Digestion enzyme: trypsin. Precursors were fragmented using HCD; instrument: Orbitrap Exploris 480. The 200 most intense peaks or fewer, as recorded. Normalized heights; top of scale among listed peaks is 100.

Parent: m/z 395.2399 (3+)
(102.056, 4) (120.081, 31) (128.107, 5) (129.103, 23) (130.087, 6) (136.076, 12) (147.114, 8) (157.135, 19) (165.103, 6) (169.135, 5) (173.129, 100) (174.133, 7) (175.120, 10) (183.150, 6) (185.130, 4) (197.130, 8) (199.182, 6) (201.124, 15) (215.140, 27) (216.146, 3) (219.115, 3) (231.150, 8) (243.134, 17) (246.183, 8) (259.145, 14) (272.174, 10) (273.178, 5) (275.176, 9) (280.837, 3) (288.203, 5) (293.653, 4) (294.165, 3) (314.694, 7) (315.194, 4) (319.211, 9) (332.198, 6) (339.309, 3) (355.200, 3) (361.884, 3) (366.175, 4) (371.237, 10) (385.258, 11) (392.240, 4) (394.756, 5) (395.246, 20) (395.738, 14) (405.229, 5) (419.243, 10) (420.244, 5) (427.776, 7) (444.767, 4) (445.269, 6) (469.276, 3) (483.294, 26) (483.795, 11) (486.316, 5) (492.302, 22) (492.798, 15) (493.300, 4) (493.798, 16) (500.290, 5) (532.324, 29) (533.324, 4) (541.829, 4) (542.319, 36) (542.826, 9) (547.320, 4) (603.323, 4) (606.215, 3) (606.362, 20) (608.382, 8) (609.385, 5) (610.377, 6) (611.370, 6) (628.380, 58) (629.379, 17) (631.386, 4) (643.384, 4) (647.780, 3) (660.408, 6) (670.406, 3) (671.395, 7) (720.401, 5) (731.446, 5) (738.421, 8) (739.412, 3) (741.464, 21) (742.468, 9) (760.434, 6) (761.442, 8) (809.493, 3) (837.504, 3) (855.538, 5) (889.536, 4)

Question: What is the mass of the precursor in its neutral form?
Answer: 1182.698 Da, which is the difference m/z − 1.00728 multiplied by 3.

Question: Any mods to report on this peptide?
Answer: No modifications to list.

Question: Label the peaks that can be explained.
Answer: 147.114 [y1 +K], 246.183 [y2 +V], 628.380 [y5 +PRE], 314.694 [y5^2+], 741.464 [y6 +L], 371.237 [y6^2+], 427.776 [y7^2+ +L], 492.302 [y8^2+ +E], 201.124 [b2 +SI], 809.493 [b7], 129.103 [y1-18], 130.087 [y1-17], 610.377 [y5-18], 483.294 [y8-18^2+], 173.129 [a2], 102.056 [imm(E)], 174.133 [a2 13C], 315.194 [y5^2+ 13C], 483.795 [y8-18^2+ 13C], 629.379 [y5 13C], 742.468 [y6 13C]

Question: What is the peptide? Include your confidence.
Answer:
1. SIELLPREVK: almost certain

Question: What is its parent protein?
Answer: Uncharacterized protein (GFC01_09840, A0A6N7IR48, Desulfofundulus thermobenzoicus), residues 64 to 73 (shared; other genes: 1).

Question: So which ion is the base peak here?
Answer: The peak at m/z 173.129 is the ion a2, which here means the first 2 residues (SI), charge 1+, minus CO.

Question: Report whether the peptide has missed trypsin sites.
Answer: Yes: after R7 (1 in all).